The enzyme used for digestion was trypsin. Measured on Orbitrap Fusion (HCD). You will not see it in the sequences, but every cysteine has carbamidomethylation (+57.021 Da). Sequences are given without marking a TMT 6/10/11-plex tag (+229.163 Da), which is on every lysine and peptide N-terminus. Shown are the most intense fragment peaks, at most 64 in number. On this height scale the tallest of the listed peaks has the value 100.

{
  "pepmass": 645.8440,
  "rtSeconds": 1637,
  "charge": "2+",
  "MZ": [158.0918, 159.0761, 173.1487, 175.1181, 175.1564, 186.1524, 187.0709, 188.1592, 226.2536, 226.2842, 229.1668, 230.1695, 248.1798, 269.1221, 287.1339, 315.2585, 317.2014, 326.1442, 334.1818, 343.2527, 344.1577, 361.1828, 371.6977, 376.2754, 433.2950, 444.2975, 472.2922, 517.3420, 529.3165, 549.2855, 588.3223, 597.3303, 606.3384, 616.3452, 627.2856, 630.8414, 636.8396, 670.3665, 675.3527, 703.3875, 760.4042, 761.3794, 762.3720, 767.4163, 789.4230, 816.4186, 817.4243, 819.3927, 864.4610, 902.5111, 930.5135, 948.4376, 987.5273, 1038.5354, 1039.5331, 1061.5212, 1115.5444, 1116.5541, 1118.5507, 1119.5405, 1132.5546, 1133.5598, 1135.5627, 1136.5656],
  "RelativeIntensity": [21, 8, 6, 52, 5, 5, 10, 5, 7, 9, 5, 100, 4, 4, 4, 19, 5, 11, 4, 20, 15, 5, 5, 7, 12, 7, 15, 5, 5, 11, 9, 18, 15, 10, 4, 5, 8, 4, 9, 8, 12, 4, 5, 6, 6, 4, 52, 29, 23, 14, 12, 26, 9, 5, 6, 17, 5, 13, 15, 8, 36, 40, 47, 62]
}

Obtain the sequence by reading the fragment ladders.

In neutral form, the 2+ precursor at m/z 645.8440 has a mass of 1289.673 Da.

y series | from C-terminus | start H2O + H+ (19.018):
y1 175.1181: +156.1003 = R
y? 361.1828: +186.0647 = tentatively W, or A + D, or E + G, order unknown
y? 762.3720: +401.1892 = residues not identified by this step
y? 819.3927: +57.0207 = G
y? 948.4376: +129.0449 = E
Between the last y ion and the whole peptide (MH+): 342.24 = L/I with the terminal +229.16

We read the b series from the N-terminus, starting from a proton (1.007):
b1 343.2527: +342.2454 = L/I with the terminal +229.16
b2 472.2922: +129.0395 = E
b3 529.3165: +57.0243 = G
b4 616.3452: +87.0287 = S
b5 703.3875: +87.0423 = S
b6 760.4042: +57.0167 = G
b7 817.4243: +57.0201 = G
b8 930.5135: +113.0892 = L/I
b9 987.5273: +57.0138 = G
b10 1116.5541: +129.0268 = E
Spacing between the final b ion and MH+ minus water: 156.12 = R

The sequence assigned to this spectrum is LEGSSGGIGER, and its computed mass is 1289.678 Da. The ladders do not distinguish L from I.

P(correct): 0.99
Assigned peaks: {"230.1695": "whole tag", "175.1181": "y1", "817.4243": "b7", "819.3927": "y9", "948.4376": "y10", "158.0918": "y1-NH3", "343.2527": "b1", "315.2585": "a1", "472.2922": "b2", "344.1577": "y3-NH3", "902.5111": "a8", "1116.5541": "b10", "930.5135": "b8", "760.4042": "b6", "616.3452": "b4", "987.5273": "b9", "703.3875": "b5", "636.8396": "prec-H2O 2+", "444.2975": "a2", "789.4230": "a7", "361.1828": "y3", "529.3165": "b3", "762.3720": "y8", "287.1339": "y2-NH3"}